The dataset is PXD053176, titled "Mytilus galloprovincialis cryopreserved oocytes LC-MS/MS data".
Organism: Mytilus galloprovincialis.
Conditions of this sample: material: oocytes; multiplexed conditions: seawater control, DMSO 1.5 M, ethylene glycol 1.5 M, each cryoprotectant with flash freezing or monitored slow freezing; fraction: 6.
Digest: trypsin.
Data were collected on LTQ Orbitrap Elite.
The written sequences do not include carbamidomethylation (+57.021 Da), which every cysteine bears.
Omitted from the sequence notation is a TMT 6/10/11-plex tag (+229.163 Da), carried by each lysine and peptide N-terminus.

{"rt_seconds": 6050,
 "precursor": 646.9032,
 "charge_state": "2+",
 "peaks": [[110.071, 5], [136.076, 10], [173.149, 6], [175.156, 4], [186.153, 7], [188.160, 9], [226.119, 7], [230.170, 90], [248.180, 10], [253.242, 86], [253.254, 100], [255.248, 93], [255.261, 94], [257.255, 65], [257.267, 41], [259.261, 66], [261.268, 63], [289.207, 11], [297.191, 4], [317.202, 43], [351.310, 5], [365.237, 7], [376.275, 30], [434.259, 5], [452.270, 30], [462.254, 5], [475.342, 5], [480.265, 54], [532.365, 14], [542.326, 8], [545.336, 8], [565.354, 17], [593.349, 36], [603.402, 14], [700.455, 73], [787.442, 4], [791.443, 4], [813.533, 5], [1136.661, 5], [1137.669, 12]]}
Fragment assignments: y1 +K (376.275), y2 +V (475.342), y3 +G (532.365), y4 +A (603.402), y5 +P (700.455), y6 +L (813.533), b1 +S (317.202), b2 +Y (480.265), b3 +L (593.349), b2-18 (462.254), a1 (289.207), a2 (452.270), a3 (565.354), int(PAG) (226.119), immonium Y (136.076), whole tag (230.170)
Candidate sequences:
- SYLPAGVK, 99%
Modified residues: only the fixed ones
Molecular formula: C55[13C]8H103N11[15N]2O15
Bonds covered: 7 of 7
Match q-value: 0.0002
Precursor neutral mass: 1291.792 Da
Order taken from the database: none